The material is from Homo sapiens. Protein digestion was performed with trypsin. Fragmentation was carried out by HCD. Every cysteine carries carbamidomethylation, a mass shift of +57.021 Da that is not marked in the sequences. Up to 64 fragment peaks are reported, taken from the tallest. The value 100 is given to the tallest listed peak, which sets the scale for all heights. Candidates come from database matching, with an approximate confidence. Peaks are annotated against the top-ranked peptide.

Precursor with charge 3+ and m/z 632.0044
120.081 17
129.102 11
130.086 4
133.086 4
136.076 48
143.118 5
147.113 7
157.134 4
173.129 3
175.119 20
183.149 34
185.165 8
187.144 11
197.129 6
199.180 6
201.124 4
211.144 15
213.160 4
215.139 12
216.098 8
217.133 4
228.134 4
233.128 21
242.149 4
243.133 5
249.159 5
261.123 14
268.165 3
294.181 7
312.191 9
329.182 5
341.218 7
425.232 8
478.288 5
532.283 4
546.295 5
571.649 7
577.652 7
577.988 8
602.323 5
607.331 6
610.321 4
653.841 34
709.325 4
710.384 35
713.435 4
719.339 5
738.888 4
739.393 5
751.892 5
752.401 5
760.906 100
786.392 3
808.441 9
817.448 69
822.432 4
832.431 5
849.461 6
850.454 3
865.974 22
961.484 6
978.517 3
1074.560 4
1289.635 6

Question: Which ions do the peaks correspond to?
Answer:
175.119 y1 +R
478.288 y3 +FR
607.331 y4 +E
849.461 y6 +IE
425.232 y6 2+
546.295 y8 2+ +LQ[Deamidated]
610.321 y9 2+ +Q
653.841 y10 2+ +S
710.384 y11 2+ +I
760.906 y12 2+ +T
817.448 y13 2+ +L
865.974 y14 2+ +P
577.652 y14 3+
261.123 b2 +YP
832.431 y6-NH3
1074.560 y8-NH3
808.441 y13-H2O 2+
233.128 a2
173.129 IS-CO internal
183.149 PL-CO internal
187.144 LT-CO internal
197.129 LT-H2O internal
201.124 IS internal
211.144 PL internal
215.139 LT internal
216.098 SQ internal
242.149 QL internal
243.133 LQ[Deamidated] internal
294.181 PLT-H2O internal
312.191 PLT internal
329.182 ISQ internal
120.081 imm F
136.076 imm Y
577.988 y14 3+ 13C

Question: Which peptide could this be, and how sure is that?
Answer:
* YPLTISQLQ[Deamidated]IEEFRR: 99%